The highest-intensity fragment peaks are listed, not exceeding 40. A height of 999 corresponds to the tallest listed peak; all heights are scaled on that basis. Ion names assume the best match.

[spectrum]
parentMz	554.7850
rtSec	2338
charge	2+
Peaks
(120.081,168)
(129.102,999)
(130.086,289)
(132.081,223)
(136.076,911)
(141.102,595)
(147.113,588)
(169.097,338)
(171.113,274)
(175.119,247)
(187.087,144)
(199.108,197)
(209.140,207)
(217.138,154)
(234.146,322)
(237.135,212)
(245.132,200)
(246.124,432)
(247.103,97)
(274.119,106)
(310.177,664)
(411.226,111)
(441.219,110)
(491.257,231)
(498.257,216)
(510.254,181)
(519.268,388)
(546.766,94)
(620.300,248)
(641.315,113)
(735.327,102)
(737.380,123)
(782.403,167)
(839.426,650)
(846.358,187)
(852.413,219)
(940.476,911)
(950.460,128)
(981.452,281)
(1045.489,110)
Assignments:
y1-H2O: 129.10
y1-NH3: 130.09
imm(Y): 136.08
a2: 141.10
y1: 147.11
b2: 169.10
internal PT-CO: 171.11
internal PT: 199.11
y2: 310.18
y3: 411.23
y4: 498.26
y10++: 519.27
y7: 782.40
y8: 839.43
y9: 940.48
Peptide candidates: {"APTGGNLSTYK": "99%"}
PTMs: none; Elemental formula: C48H77N13O17; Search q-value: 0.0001; Protein's organism: Bombyx mori; Observed mass: 1107.555 Da; Residues the ladder does not order: G5-L7

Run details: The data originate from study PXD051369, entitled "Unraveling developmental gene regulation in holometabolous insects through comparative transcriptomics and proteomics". This one is from Bombyx mori. The sample: material: whole animal; time: egg, freshly laid (white); stage: egg. The protein sample was treated with trypsin for digestion. Acquisition details: instrument Orbitrap Exploris 480, fragmentation HCD.